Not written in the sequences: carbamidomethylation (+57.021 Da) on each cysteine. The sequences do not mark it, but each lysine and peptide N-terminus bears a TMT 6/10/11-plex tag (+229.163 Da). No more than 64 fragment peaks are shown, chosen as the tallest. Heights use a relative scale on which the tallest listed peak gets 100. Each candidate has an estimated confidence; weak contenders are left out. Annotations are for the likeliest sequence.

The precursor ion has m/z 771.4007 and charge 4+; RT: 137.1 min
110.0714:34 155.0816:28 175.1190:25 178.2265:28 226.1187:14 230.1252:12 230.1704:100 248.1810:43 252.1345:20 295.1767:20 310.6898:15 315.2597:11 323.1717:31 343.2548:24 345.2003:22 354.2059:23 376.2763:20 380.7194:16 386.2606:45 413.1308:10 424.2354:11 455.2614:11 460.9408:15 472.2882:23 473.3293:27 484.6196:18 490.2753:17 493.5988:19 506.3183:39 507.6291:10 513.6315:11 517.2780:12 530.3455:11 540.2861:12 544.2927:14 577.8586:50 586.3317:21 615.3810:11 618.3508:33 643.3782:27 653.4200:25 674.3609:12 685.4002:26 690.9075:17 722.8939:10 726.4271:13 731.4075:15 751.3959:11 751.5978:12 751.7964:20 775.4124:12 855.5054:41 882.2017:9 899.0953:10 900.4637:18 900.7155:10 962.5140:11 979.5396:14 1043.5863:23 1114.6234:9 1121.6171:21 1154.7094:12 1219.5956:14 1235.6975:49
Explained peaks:
- y1, 175.12
- y4, 472.29
- y5, 586.33
- y6, 685.40
- y8, 855.51
- y10, 1043.59
- y11, 1114.62
- b8^3, 493.60
- b9^2, 775.41
- b9^3, 517.28
- y4-17, 455.26
- b6-98, 1154.71
- b6-98^2, 577.86
- b8-98^2, 690.91
- b9-98^2, 726.43
- immonium H, 110.07
- cleaved tag, 230.17
Match: KLTFHS(+79.97)PEASCATASTGIVNPSIR
Estimated confidence: 55%
Alternatives: KLT(+79.97)FHSPEASCATASTGIVNPSIR 30%
The site of the modification is ambiguous.
Protein: Protein aurora borealis (Bora, Q8BS90)
Taxon: Mus musculus

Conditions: The analysed material came from Mus musculus. Experimental condition: strain: mouse embryonic fibroblasts; material: cells; medium: 25 mM glucose medium; extract: Fe-NTA phosphopeptide enrichment; mixed genotypes: IRE1 knockout and IRE1 knockout with IRE1-HA re-expression. Protease: trypsin. Measured on Orbitrap Fusion Lumos (HCD).